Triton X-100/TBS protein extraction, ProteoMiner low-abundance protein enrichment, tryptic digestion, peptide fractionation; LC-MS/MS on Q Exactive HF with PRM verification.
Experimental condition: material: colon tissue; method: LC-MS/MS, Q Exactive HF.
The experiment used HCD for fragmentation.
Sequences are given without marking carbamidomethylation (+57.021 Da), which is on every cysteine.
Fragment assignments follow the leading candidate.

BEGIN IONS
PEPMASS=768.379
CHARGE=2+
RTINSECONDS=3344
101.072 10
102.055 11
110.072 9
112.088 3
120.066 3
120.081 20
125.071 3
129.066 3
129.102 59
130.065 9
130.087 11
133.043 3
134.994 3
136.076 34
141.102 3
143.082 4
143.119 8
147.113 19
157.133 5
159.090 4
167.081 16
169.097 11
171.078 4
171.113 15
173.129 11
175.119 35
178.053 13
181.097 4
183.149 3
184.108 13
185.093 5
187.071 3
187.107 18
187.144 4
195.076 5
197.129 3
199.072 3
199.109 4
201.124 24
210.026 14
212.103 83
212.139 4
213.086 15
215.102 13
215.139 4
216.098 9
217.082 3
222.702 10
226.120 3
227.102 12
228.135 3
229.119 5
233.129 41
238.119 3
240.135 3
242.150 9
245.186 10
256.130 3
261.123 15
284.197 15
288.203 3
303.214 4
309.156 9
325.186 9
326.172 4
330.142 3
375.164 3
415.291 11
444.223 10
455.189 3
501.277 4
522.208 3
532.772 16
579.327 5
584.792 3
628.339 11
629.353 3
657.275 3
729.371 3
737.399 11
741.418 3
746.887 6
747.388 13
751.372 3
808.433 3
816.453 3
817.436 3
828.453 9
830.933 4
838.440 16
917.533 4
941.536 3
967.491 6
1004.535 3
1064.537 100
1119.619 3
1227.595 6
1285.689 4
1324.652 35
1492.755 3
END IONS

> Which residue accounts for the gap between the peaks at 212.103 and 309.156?
Observed 97.053, residue mass 97.053, matched to proline (P).

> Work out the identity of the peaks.
y10	1064.54
b2	212.10
y1	175.12
y12	1324.65
imm(Y)	136.08
imm(F)	120.08
y10^2	532.77
y8	838.44
a2	184.11
imm(E)	102.06
y7	737.40
b3	309.16
int SAG	216.10
y11	1227.60
y9	967.49
b2-NH3	195.08
y5	579.33
int NPY	375.16
imm(R-NH3)	112.09
b4-NH3	455.19

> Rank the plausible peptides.
PNPYPETSAGFLSR [0.98]

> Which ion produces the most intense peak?
What appears at m/z 1064.537 is y10, namely the last 10 residues (PETSAGFLSR), charge 1+.

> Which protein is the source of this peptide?
ATP-binding cassette sub-family C member 3 (ABCC3, O15438), residues 204 to 217.

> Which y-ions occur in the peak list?
y1, y5, y7, y8, y9, y10, y11 and y12.

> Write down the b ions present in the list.
b2 and b3.